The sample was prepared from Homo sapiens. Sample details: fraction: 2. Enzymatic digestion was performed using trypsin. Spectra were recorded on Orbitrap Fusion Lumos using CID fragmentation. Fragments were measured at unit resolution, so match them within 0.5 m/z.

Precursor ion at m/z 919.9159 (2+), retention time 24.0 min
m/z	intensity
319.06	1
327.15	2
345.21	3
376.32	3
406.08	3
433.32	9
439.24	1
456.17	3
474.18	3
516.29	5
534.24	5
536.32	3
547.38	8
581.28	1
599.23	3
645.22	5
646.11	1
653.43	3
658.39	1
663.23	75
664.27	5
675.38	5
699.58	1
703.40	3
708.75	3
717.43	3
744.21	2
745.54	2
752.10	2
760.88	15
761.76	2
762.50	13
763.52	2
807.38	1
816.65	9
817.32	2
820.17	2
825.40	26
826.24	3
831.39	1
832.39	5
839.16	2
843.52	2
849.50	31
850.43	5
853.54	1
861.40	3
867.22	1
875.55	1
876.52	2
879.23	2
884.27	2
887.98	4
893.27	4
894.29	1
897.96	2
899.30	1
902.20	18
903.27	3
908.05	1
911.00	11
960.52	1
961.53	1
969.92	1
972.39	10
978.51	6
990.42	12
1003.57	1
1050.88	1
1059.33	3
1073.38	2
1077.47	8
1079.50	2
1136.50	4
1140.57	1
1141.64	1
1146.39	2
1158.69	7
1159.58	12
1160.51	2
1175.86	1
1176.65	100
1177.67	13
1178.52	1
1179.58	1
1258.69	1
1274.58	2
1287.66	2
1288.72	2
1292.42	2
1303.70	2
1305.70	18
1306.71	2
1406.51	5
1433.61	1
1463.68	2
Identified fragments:
y1: 376.32
y2: 433.32
y3: 547.38
y4: 675.38
y5: 762.50
y6: 849.50
y7: 978.51
y9: 1176.65
y10: 1305.70
y10++: 653.43
y11++: 717.43
y12++: 760.88
y13++: 825.40
b3: 406.08
b4: 534.24
b5: 663.23
b7: 861.40
b8: 990.42
b9: 1077.47
b11: 1292.42
b12: 1406.51
y6-NH3: 832.39
y9-H2O: 1158.69
y9-NH3: 1159.58
y10-H2O: 1287.66
y10-NH3: 1288.72
y13-H2O++: 816.65
b4-H2O: 516.29
b5-H2O: 645.22
b8-H2O: 972.39
b11-H2O: 1274.58
a10: 1136.50
p-H2O++: 911.00
b5-H2O iso1: 646.11
b5 iso1: 664.27
y5 iso1: 763.52
y6 iso1: 850.43
y9-NH3 iso1: 1160.51
y9 iso1: 1177.67
y10 iso1: 1306.71
ID: (ac)-M(ox)ESQEPTESSQNGK(tmt)
Confidence: almost certain
Runners-up: -
Modified residues: acetylation on the N-terminus, oxidation on M1 and a TMT 6/10/11-plex tag on K14
Calculated monoisotopic mass: 1837.8203 Da
Mass error: -1.6 ppm
Share of listed intensity explained: 80%
Bond coverage: 12 of 13
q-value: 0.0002
Neutral mass: 1837.817 Da
Residues the ladder does not order: P6-T7